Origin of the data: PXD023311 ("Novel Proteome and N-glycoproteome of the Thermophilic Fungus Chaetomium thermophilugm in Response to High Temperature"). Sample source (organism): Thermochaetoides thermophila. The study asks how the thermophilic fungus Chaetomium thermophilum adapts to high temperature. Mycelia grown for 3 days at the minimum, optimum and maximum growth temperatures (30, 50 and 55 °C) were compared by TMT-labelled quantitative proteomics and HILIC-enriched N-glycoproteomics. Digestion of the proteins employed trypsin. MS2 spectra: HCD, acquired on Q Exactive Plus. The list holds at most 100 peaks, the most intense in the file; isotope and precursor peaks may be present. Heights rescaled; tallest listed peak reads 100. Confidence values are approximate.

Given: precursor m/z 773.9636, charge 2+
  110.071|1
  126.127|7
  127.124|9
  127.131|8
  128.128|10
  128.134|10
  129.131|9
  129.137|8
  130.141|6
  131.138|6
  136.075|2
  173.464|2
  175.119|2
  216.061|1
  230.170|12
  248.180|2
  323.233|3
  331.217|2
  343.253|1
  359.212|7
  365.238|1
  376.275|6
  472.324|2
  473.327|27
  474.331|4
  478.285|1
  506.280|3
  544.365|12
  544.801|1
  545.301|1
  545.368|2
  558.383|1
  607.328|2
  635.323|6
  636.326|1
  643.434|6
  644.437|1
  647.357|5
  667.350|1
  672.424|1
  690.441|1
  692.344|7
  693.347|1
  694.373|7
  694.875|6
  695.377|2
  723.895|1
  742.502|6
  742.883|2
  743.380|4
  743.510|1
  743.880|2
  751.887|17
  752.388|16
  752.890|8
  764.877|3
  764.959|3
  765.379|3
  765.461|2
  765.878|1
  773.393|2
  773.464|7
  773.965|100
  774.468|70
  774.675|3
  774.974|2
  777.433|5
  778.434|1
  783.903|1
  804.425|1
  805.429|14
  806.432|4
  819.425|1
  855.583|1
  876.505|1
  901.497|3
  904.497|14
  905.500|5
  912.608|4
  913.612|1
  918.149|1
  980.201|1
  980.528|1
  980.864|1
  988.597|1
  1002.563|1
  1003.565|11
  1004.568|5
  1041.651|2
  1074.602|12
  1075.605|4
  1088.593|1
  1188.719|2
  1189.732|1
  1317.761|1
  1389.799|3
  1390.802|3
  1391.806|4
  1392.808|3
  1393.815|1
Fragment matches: y1 +K(+229.16) 376.275, y2 +P 473.327, y3 +A 544.365, y4 +V 643.434, y5 +V 742.502, y6 +I 855.583, y7 +G 912.608, y8 +E 1041.651, y9 +F 1188.719, b1 +(+229.16)-E 359.212, b2 +F 506.280, b3 +E 635.323, b4 +G 692.344, b5 +I 805.429, b6 +V 904.497, b7 +V 1003.565, b8 +A 1074.602, a1 331.217, a2 478.285, a3 607.328, a5 777.433, a6 876.505, p-H2O++ 764.959, p++ 773.965, intact tag 230.170, tag reporter 126.127, tag reporter 127.124, tag reporter 127.131, tag reporter 128.128, tag reporter 128.134, tag reporter 129.131, tag reporter 129.137, tag reporter 130.141, tag reporter 131.138, y2 isotope 474.331, y3 isotope 545.368, b3 isotope 636.326, y4 isotope 644.437, b4 isotope 693.347, y5 isotope 743.510, p-H2O++ isotope 765.461, p++ isotope 774.468, p++ 2nd isotope 774.974, a5 isotope 778.434, b5 isotope 806.432, b6 isotope 905.500, y7 isotope 913.612, b7 isotope 1004.568, b8 isotope 1075.605, y9 isotope 1189.732
Possible peptides:
* (+229.16)-EFEGIVVAPK(+229.16) | confident
Modified residues: a TMT 6/10/11-plex tag on the N-terminus and a TMT 6/10/11-plex tag on K10 | Chemical formula: C67[13C]8H121N13[15N]2O19 | Mass error: -3.0 ppm | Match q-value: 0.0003 | Source protein: Vacuolar protein sorting-associated protein 35 (CTHT_0035730, G0S709) | Location: 860-869 | Stretches of unproven order: none